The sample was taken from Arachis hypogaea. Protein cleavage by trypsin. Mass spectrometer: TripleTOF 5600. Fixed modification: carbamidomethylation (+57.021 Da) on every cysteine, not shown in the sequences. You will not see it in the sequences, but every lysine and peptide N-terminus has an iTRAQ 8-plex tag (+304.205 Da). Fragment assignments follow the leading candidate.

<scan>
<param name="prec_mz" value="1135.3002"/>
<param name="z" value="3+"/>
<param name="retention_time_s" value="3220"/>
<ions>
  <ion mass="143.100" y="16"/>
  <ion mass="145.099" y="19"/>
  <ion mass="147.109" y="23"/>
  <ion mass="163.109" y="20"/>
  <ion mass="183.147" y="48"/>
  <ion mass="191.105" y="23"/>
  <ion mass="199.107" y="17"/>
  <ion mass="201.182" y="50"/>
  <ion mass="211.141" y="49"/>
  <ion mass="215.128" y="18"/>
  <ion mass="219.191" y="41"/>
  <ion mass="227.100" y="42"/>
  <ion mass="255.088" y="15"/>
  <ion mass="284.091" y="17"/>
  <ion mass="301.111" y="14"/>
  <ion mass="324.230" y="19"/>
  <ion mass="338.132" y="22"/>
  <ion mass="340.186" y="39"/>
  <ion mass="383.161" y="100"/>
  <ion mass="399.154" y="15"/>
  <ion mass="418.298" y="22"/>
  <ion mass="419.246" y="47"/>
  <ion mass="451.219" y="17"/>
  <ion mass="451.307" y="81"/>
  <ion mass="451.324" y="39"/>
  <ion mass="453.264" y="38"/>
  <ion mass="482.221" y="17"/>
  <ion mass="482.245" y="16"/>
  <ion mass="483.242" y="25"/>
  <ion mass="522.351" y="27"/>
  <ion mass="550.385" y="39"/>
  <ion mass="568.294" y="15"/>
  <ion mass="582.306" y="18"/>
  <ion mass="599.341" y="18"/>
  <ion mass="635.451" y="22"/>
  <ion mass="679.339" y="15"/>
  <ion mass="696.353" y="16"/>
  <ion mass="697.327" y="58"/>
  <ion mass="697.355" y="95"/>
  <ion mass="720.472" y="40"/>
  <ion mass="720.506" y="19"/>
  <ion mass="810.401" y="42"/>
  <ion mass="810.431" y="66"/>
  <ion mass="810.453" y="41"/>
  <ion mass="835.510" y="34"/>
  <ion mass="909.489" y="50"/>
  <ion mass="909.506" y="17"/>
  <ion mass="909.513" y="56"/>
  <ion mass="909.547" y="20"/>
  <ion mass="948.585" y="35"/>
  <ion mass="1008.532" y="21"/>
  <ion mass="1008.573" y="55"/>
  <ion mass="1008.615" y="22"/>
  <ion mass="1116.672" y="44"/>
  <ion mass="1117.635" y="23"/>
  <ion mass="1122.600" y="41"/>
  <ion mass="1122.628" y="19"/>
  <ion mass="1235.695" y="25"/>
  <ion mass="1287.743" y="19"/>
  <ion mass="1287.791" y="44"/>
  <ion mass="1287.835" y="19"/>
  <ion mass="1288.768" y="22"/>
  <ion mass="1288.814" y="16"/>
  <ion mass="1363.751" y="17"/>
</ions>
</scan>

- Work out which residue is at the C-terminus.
  Lysine (K)

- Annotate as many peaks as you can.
  451.32 y1 +K; 550.39 y2 +V; 720.51 y4 +GI; 835.51 y5 +D; 948.59 y6 +I; 1287.79 y9 +PEI; 697.36 b3 +NYD; 810.43 b4 +I; 909.51 b5 +V; 1008.57 b6 +V; 1122.60 b7 +N; 1235.70 b8 +I; 1363.75 b9 +Q; 522.35 y7-H2O++; 679.34 b3-H2O; 324.23 internal PLI; 340.19 internal EPL; 399.15 internal GDEP

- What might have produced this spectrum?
  NYDIVVNIQGDEPLIEPEIIDGIVK
P(correct): 99%